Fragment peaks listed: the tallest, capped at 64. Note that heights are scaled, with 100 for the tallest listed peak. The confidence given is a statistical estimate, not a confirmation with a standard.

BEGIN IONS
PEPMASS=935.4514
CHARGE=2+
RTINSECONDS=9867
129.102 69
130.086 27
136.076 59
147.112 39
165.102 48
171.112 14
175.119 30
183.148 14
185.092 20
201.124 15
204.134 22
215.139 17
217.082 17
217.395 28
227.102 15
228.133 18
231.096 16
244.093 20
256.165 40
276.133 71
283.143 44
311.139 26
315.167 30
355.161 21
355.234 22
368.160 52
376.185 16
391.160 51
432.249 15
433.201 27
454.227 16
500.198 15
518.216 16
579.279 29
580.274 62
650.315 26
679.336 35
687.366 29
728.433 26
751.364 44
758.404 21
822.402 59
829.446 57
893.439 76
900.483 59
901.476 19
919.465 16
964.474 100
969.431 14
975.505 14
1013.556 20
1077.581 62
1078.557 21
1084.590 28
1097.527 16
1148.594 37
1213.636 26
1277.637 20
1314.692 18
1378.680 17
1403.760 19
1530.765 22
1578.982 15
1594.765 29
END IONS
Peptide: FQDTTEALAAATAM[+15.9949]VEGK (very high)
Formula: C79H128N20O30S
Monoisotopic mass: 1868.8826 Da
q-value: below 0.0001
Taxon: Danio rerio
Observed mass: 1868.888 Da
Peak labels:
- y10, 964.47
- y9, 893.44
- b2, 276.13
- y1-H2O, 129.10
- y8, 822.40
- b3, 391.16
- y7, 751.36
- ALA internal, 256.17
- y1, 147.11
- y12, 1148.59
- y3-H2O, 315.17
- y5, 579.28
- y7-CH4SO, 687.37
- y16, 1594.77
- y12-CH4SO, 1084.59
- y1-NH3, 130.09
- y13-CH4SO, 1213.64
- y6, 650.32
- y16-CH4SO, 1530.77
- y2, 204.13
- y8-CH4SO, 758.40
- y13, 1277.64
- y11-CH4SO, 1013.56
- y14-CH4SO, 1314.69
- y14, 1378.68
- y4, 432.25

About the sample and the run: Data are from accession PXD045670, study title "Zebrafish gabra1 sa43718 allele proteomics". Source organism: Danio rerio. The sample: material: whole brain homogenate. The digestion used trypsin. The peptides were measured on Q Exactive.